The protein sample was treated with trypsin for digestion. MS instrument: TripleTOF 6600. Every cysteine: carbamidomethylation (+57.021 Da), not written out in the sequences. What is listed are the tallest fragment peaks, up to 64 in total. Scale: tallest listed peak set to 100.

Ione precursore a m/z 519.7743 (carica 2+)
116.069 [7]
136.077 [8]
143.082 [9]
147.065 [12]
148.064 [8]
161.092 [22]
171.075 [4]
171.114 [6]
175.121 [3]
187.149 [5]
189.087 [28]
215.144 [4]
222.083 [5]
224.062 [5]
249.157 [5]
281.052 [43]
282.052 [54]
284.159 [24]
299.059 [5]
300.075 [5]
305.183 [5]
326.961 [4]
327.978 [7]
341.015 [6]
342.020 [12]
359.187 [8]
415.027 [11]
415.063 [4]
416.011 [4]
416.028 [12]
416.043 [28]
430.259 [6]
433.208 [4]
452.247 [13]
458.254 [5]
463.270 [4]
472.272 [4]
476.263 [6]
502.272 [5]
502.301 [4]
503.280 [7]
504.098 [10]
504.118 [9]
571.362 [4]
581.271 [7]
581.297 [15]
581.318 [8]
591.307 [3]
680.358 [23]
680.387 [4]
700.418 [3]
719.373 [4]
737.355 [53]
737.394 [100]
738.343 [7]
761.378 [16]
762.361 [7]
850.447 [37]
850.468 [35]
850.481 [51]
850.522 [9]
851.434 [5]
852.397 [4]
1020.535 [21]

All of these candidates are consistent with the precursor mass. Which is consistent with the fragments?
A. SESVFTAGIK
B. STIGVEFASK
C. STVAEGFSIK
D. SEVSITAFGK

Best fit: B
Matched b and y ions stand at 1 for A, 10 for B, 5 for C and 1 for D.

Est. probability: 99%
Ions assigned: 737.394 -> y7 | 850.468 -> y8 | 189.087 -> b2 | 284.159 -> b3-H2O | 680.358 -> y6 | 161.092 -> a2 | 581.297 -> y5 | 452.247 -> y4 | 359.187 -> b4 | 476.263 -> y9^2 | 305.183 -> y3 | 458.254 -> b5 | 719.373 -> y7-H2O | 171.075 -> b2-H2O | 433.208 -> int(GVEF)